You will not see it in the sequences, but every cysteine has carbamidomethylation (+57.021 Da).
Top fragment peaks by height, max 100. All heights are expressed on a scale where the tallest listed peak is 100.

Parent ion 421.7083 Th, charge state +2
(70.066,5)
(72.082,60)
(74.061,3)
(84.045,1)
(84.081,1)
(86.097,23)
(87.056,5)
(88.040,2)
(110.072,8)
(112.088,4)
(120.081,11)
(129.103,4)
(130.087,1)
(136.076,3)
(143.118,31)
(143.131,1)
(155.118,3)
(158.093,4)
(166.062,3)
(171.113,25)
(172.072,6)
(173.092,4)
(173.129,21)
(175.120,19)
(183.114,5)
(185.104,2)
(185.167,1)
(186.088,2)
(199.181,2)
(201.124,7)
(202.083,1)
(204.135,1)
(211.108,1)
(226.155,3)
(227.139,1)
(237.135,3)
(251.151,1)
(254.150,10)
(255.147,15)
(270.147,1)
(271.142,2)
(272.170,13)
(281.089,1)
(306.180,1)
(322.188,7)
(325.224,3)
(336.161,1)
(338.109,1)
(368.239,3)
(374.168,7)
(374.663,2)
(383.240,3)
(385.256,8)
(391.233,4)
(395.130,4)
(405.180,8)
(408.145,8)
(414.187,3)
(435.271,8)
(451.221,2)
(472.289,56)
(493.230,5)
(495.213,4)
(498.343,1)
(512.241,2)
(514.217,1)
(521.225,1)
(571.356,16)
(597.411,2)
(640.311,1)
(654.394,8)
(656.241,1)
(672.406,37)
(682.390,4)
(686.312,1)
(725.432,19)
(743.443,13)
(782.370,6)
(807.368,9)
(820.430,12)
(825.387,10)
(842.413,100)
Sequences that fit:
#1 NGVDIFR with a sodium ion in place of a proton (+21.982 Da) (unlocalised): 50%
Fragment assignments: 72.082 immonium V, 86.097 immonium L/I, 87.056 a1, 112.088 immonium R-NH3, 120.081 immonium F, 158.093 y1-NH3, 172.072 b2, 175.120 y1, 271.142 b3, 322.188 y2, 408.145 b4, 435.271 y3, 521.225 b5, 842.413 parent

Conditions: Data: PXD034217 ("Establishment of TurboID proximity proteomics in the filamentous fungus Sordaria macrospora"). The sample derives from Sordaria macrospora. For digestion, trypsin was used. For these measurements the instrument was Q Exactive HF. Note that fragments of known charge are reported as if singly charged.